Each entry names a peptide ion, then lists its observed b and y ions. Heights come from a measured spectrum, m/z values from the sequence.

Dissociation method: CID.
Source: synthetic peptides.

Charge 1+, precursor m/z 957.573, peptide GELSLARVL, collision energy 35
[900.551,1] [y(8)]
[826.478,33] [b(8)]
[771.509,100] [y(7)]
[727.410,48] [b(7)]
[658.425,8] [y(6)]
[571.393,6] [y(5)]
[571.309,6] [b(6)]
[500.271,1] [b(5)]
[458.309,3] [y(4)]
[387.271,3] [y(3)]
[387.187,3] [b(4)]
[300.155,2] [b(3)]

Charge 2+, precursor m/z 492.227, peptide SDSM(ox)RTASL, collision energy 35
[896.414,1] [y(8)]
[852.352,25] [b(8)]
[781.387,32] [y(7)]
[765.320,100] [b(7)]
[694.355,22] [y(6)]
[694.282,22] [b(6)]
[593.235,11] [b(5)]
[547.320,18] [y(5)]
[448.711,9] [y(8) 2+]
[437.134,6] [b(4)]
[426.679,72] [b(8) 2+]
[391.219,48] [y(4)]
[391.197,48] [y(7) 2+]
[383.163,7] [b(7) 2+]
[347.681,1] [y(6) 2+]
[347.645,1] [b(6) 2+]
[297.121,1] [b(5) 2+]
[290.171,9] [y(3)]
[290.098,9] [b(3)]
[274.164,1] [y(5) 2+]
[219.134,58] [y(2)]
[203.066,13] [b(2)]

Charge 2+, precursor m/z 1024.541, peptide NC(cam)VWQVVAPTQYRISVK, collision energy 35
[1901.969,3] [b(16)]
[1802.901,3] [b(15)]
[1774.001,1] [y(15)]
[1715.869,6] [b(14)]
[1674.933,8] [y(14)]
[1602.785,3] [b(13)]
[1488.853,15] [y(13)]
[1446.683,3] [b(12)]
[1360.795,28] [y(12)]
[1283.620,3] [b(11)]
[1261.726,55] [y(11)]
[1162.658,89] [y(10)]
[1155.562,1] [b(10)]
[1091.621,100] [y(9)]
[1054.514,1] [b(9)]
[994.568,30] [y(8)]
[967.519,18] [y(16) 2+]
[957.461,29] [b(8)]
[951.488,22] [b(16) 2+]
[901.954,6] [b(15) 2+]
[893.520,17] [y(7)]
[887.504,18] [y(15) 2+]
[886.424,29] [b(7)]
[858.438,11] [b(14) 2+]
[837.970,10] [y(14) 2+]
[787.356,18] [b(6)]
[765.462,8] [y(6)]
[688.287,8] [b(5)]
[631.367,4] [y(11) 2+]
[602.398,6] [y(5)]
[560.229,7] [b(4)]
[546.314,2] [y(9) 2+]
[446.297,5] [y(4)]
[374.149,11] [b(3)]
[333.213,1] [y(3)]

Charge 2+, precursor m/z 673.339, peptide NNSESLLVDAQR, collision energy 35
[1231.628,1] [y(11)]
[1171.559,7] [b(11)]
[1117.585,25] [y(10)]
[1043.500,5] [b(10)]
[1030.553,16] [y(9)]
[972.463,11] [b(9)]
[901.510,39] [y(8)]
[857.436,33] [b(8)]
[814.478,16] [y(7)]
[758.368,20] [b(7)]
[701.394,64] [y(6)]
[645.284,14] [b(6)]
[616.318,4] [y(11) 2+]
[588.310,69] [y(5)]
[559.296,3] [y(10) 2+]
[532.200,5] [b(5)]
[489.242,100] [y(4)]
[451.259,1] [y(8) 2+]
[445.168,7] [b(4)]
[374.215,15] [y(3)]
[351.201,1] [y(6) 2+]
[316.125,3] [b(3)]
[303.178,6] [y(2)]
[229.093,9] [b(2)]

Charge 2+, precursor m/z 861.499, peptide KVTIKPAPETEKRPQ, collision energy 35
[1593.896,1] [y(14)]
[1575.922,1] [b(14)]
[1494.828,1] [y(13)]
[1478.869,1] [b(13)]
[1393.780,1] [y(12)]
[1322.768,2] [b(12)]
[1280.696,12] [y(11)]
[1194.673,6] [b(11)]
[1152.601,100] [y(10)]
[1065.630,1] [b(10)]
[1055.548,3] [y(9)]
[984.511,10] [y(8)]
[964.583,2] [b(9)]
[887.458,1] [y(7)]
[835.540,1] [b(8)]
[797.452,11] [y(14) 2+]
[788.464,1] [b(14) 2+]
[758.416,3] [y(6)]
[747.917,10] [y(13) 2+]
[739.938,8] [b(13) 2+]
[738.487,5] [b(7)]
[697.394,4] [y(12) 2+]
[667.450,1] [b(6)]
[640.852,6] [y(11) 2+]
[576.804,2] [y(10) 2+]
[570.397,16] [b(5)]
[533.319,1] [b(10) 2+]
[528.325,6] [y(4)]
[528.278,6] [y(9) 2+]
[492.759,1] [y(8) 2+]
[442.302,8] [b(4)]
[418.274,1] [b(8) 2+]
[400.230,1] [y(3)]
[329.218,1] [b(3)]
[244.129,1] [y(2)]

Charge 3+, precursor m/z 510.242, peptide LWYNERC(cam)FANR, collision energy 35
[1022.451,1] [b(7)]
[862.421,1] [b(6)]
[823.399,1] [y(6)]
[708.317,15] [y(10) 2+]
[706.320,1] [b(5)]
[677.803,1] [b(10) 2+]
[667.298,1] [y(5)]
[620.782,1] [b(9) 2+]
[615.278,100] [y(9) 2+]
[585.263,1] [b(8) 2+]
[577.277,1] [b(4)]
[533.746,6] [y(8) 2+]
[507.267,1] [y(4)]
[476.725,1] [y(7) 2+]
[463.234,1] [b(3)]
[431.714,3] [b(6) 2+]
[412.203,1] [y(6) 2+]
[360.199,1] [y(3)]
[334.153,1] [y(5) 2+]
[300.171,13] [b(2)]
[289.162,1] [y(2)]
[254.137,1] [y(4) 2+]
[180.603,1] [y(3) 2+]
[175.119,1] [y(1)]